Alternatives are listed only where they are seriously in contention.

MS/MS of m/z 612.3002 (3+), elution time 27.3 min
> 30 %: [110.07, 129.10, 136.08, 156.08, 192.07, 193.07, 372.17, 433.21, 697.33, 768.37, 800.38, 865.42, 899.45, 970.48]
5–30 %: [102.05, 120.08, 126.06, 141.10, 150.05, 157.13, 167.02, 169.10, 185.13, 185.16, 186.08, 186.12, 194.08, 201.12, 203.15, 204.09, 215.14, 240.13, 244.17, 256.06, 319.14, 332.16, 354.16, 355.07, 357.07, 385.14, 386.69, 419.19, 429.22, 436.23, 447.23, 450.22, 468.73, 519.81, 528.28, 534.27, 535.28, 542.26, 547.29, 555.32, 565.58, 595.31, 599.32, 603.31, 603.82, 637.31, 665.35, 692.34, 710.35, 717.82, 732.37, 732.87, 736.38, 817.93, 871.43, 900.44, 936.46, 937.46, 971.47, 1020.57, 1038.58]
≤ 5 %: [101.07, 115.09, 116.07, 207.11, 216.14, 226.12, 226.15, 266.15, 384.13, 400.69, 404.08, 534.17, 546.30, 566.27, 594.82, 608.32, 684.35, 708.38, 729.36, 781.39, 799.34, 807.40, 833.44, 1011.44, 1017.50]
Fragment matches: 156.08 is y1 +H, 319.14 is y2 +Y, 447.23 is y3 +K, 534.27 is y4 +S, 697.33 is y5 +Y, 768.37 is y6 +A, 865.42 is y7 +P, 433.21 is y7++, 936.46 is y8 +A, 468.73 is y8++, 732.37 is y13++, 372.17 is b3 +AYH, 566.27 is b5 +PP, 637.31 is b6 +A, 800.38 is b7 +Y, 400.69 is b7++, 899.45 is b8 +V, 450.22 is b8++, 970.48 is b9 +A, 354.16 is b3-H2O, 207.11 is a2, 141.10 is internal PA-CO, 169.10 is internal PA, 216.14 is internal SK, 240.13 is internal APA, 266.15 is internal PPA, 332.16 is internal PAY, 419.19 is internal PAYS, 429.22 is internal PPAY, 528.28 is internal PPAYV, 542.26 is internal YSKY, 547.29 is internal PAYSK, 599.32 is internal PPAYVA, 710.35 is internal PAYSKY, 110.07 is immonium H, 136.08 is immonium Y, 732.87 is y13++ 13C
Ranked matches:
- AYHPPAYVAPAYSKYH | 0.99
Modified residues: none | Molecular formula: C89H119N21O22 | Precursor mass error: -2.8 ppm | Matched intensity: 58% | Protein match: Uncharacterized protein LOC103515362 (LOC103515362, A0A1S3DBS1) | Taxon: Diaphorina citri | Observed mass: 1833.879 Da | Order taken from the database: A1-H3

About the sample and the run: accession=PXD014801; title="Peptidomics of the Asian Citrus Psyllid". Sample: Diaphorina citri. Proteolytic digestion was not part of the sample preparation. Source instrument: Orbitrap Fusion Lumos.